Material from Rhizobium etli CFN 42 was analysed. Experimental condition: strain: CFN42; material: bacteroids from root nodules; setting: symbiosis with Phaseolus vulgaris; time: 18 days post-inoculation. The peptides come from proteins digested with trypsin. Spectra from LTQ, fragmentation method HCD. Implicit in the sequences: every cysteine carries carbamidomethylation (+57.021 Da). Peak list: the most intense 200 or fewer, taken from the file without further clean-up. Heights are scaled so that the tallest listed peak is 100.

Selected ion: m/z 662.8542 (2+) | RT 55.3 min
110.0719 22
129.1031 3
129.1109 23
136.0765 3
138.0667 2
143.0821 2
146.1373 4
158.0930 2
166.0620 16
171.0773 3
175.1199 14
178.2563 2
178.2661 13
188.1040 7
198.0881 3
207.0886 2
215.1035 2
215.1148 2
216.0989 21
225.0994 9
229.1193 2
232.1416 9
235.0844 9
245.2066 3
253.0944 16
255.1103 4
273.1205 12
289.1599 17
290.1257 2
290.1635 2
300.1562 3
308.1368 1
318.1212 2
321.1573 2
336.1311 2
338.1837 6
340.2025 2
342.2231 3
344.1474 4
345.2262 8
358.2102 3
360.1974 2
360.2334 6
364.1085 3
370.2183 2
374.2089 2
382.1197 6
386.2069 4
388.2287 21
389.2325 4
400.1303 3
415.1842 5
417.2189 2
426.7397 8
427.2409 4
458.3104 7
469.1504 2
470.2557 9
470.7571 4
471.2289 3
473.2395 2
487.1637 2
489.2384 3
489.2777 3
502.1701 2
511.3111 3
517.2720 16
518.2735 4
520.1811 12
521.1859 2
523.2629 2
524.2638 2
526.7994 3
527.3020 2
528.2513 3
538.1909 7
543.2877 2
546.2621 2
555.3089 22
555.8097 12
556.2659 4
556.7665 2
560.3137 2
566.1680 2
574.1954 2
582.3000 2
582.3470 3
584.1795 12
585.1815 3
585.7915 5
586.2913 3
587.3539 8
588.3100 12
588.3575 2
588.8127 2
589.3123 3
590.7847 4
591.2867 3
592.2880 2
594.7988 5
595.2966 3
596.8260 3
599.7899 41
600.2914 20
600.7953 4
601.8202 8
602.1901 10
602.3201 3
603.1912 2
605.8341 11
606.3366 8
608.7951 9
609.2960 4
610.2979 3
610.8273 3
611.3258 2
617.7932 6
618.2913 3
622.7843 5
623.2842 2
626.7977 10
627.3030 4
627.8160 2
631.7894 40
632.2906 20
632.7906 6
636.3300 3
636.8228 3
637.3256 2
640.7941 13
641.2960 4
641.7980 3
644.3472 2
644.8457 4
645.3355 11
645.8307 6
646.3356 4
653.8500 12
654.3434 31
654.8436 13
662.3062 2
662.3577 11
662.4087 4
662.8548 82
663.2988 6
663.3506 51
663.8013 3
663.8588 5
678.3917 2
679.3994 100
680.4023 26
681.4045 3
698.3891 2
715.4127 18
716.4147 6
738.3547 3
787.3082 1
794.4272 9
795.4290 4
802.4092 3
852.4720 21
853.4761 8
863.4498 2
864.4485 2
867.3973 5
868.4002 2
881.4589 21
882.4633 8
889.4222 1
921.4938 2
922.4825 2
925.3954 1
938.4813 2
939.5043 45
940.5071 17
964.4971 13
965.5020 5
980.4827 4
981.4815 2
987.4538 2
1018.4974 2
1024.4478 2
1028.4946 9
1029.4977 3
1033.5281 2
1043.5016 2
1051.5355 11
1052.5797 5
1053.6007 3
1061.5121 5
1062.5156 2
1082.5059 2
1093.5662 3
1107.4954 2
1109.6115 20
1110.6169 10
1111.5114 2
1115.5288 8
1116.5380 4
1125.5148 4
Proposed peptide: NTGLSHQEILGR (99%)
PTMs: none
Molecular formula: C55H93N19O19
Calculated monoisotopic mass: 1323.6895 Da
Precursor error: +3.3 ppm
Share of listed intensity explained: 39%
Protein: Hypothetical conserved protein (RHE_CH01088, Q2KB90)
Protein positions: 125-136
Neutral mass: 1323.694 Da
Ion assignments:
mz,ion
175.1199,y1
232.1416,y2
345.2262,y3
458.3104,y4
587.3539,y5
715.4127,y6
358.2102,y6²⁺
852.4720,y7
426.7397,y7²⁺
939.5043,y8
470.2557,y8²⁺
1052.5797,y9
526.7994,y9²⁺
1109.6115,y10
555.3089,y10²⁺
605.8341,y11²⁺
216.0989,b2
273.1205,b3
386.2069,b4
473.2395,b5
738.3547,b7
867.3973,b8
980.4827,b9
1093.5662,b10
158.0930,y1-NH3
215.1148,y2-NH3
698.3891,y6-NH3
921.4938,y8-H2O
922.4825,y8-NH3
596.8260,y11-H2O²⁺
198.0881,b2-H2O
255.1103,b3-H2O
188.1040,a2
653.8500,precursor-H2O²⁺
654.3434,precursor-NH3²⁺
662.8548,precursor²⁺
338.1837,internal LSH
110.0719,imm(H)
427.2409,y7²⁺ iso1
470.7571,y8²⁺ iso1
527.3020,y9²⁺ iso1
555.8097,y10²⁺ iso1
588.3575,y5 iso1
606.3366,y11²⁺ iso1
654.8436,precursor-NH3²⁺ iso1
663.3506,precursor²⁺ iso1
716.4147,y6 iso1
853.4761,y7 iso1
868.4002,b8 iso1
940.5071,y8 iso1
981.4815,b9 iso1
1110.6169,y10 iso1